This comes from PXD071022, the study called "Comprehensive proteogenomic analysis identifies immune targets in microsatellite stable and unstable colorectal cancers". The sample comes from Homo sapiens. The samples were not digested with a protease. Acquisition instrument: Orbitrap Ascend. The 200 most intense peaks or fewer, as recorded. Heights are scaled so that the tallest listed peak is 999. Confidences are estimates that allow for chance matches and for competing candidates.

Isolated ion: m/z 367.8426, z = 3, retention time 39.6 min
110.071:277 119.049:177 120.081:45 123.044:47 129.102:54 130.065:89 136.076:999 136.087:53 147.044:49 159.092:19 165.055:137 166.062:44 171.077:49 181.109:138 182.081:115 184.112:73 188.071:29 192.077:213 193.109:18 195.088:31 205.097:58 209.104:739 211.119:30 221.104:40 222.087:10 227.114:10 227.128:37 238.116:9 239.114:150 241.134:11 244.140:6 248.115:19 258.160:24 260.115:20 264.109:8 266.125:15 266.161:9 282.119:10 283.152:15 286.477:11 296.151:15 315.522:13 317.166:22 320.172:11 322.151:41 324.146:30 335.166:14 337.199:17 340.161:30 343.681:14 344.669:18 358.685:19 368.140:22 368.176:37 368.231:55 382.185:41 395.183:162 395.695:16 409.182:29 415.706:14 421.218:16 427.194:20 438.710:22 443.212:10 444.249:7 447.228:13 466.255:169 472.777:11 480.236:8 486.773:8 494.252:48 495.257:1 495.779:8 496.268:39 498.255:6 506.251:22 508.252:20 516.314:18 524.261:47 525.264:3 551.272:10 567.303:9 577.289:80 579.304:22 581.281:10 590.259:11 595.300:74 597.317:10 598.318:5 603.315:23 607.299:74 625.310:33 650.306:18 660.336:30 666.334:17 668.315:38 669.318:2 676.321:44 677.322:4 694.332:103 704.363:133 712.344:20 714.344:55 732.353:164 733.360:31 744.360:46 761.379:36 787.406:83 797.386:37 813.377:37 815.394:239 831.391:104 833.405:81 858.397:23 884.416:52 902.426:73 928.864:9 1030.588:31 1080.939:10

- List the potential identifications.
  AHWVTHTSY
Confidence: 0.99
Runners-up: none

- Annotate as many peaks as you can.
  182.081 is y1; 209.104 is b2; 395.183 is b3; 494.252 is b4; 595.300 is b5; 732.353 is b6; 833.405 is b7; 590.259 is y5-H2O; 577.289 is b5-H2O; 714.344 is b6-H2O; 815.394 is b7-H2O; 902.426 is b8-H2O; 181.109 is a2; 466.255 is a4; 567.303 is a5; 704.363 is a6; 211.119 is int. TH-CO; 221.104 is int. TH-H2O; 239.114 is int. TH; 296.151 is int. HW-CO; 322.151 is int. THT-H2O; 324.146 is int. HW; 340.161 is int. THT; 427.194 is int. THTS; 524.261 is int. HWVT; 110.071 is immonium H; 136.076 is immonium Y; 159.092 is immonium W; 495.257 is b4 13C; 525.264 is int. HWVT 13C; 733.360 is b6 13C

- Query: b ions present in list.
  b2, b3, b4, b5, b6 and b7.

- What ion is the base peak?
  m/z 136.076 corresponds to immonium Y, i.e. the immonium ion of tyrosine.

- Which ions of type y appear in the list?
  y1.

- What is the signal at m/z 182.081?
  m/z 182.081 = y1; the last residue (Y), charge 1+.